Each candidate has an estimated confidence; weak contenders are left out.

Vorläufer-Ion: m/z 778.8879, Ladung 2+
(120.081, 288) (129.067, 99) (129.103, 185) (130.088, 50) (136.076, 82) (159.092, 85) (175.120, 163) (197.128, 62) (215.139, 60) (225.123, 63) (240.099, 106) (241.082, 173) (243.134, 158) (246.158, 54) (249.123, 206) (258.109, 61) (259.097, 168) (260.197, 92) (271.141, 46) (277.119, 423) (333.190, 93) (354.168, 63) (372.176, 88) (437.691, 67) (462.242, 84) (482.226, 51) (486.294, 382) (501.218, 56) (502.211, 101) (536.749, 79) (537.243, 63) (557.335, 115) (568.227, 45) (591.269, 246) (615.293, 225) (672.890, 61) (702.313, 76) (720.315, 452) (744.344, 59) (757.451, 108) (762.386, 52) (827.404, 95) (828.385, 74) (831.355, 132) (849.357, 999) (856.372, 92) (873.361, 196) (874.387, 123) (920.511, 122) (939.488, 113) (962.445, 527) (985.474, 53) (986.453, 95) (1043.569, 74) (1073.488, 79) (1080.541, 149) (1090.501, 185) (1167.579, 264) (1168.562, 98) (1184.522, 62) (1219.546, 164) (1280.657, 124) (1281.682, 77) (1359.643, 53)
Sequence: FELSC(cam)YSLAPQ(deam)IK
Est. probability: 98%
PTMs: carbamidomethylation on C5 and deamidation on Q11 | Elemental formula: C71H109N15O22S | Mass error: +1.3 ppm | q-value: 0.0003 | Protein match: Argininosuccinate synthase (ASS1, P00966) | Residues: 128-140 | Observed mass: 1555.761 Da | Residues the ladder does not order: F1-E2, S7-L8, P10-Q11, I12-K13
Fragment annotation:
imm(F) 120.081
y1-H2O 129.103
y1-NH3 130.088
imm(Y) 136.076
a2 249.123
y2 260.197
b2 277.119
y4 486.294
y5 557.335
y7 757.451
y8 920.511
y9 1080.541
y10 1167.579
y11 1280.657

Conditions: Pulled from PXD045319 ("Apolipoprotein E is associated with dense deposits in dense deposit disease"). Source organism: Homo sapiens. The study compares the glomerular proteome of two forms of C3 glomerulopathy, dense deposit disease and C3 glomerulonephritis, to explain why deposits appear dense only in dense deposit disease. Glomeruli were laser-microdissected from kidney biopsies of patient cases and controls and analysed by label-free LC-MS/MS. FFPE kidney sections; glomeruli laser-microdissected, heat-extracted in Tris/zwittergent, reduced (TCEP), alkylated, trypsin/LysC digested; nanoLC C18 80-min gradient, DDA on Orbitrap Exploris 480 or Q Exactive HF. The sample: material: laser-microdissected glomeruli (FFPE kidney biopsy). Digest: trypsin.